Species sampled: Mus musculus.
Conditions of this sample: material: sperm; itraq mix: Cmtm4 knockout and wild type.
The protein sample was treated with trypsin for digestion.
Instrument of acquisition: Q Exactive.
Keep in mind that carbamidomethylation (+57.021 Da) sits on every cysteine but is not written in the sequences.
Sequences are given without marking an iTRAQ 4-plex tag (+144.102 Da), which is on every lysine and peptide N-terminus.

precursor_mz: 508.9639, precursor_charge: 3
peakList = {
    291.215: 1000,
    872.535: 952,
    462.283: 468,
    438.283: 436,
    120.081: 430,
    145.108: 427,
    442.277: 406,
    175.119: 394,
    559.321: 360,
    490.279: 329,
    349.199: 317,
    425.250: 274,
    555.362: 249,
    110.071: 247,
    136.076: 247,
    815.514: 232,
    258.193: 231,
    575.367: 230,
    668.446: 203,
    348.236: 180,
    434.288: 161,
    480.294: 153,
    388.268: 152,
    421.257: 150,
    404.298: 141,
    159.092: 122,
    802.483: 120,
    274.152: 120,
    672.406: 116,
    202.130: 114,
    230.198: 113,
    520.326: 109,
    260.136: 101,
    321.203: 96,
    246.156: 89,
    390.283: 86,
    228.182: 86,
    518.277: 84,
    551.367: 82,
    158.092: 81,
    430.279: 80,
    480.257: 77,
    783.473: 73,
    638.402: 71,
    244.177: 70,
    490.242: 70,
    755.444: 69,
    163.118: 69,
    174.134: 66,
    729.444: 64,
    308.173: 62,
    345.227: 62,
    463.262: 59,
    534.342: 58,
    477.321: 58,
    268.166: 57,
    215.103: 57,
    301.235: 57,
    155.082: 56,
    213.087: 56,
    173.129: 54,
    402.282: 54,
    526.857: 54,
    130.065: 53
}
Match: VSVELTNSLFK
Estimated confidence: probable
Modified residues: only the fixed ones | Elemental formula: C64[13C]6H117N15[15N]2O20 | Calculated monoisotopic mass: 1523.8803 Da | Backbone bonds with an ion: 8 of 10 | Protein match: Junction plakoglobin (Jup, Q02257) | Position in protein: 664-674 | Measured neutral mass: 1523.870 Da
Peak assignments: 120.081 -> imm(F); 145.108 -> cleaved tag; 244.177 -> b1; 291.215 -> y1; 402.282 -> a3; 421.257 -> y2-NH3; 430.279 -> b3; 438.283 -> y2; 534.342 -> y3-NH3; 551.367 -> y3; 559.321 -> b4; 638.402 -> y4; 672.406 -> b5; 755.444 -> b6-H2O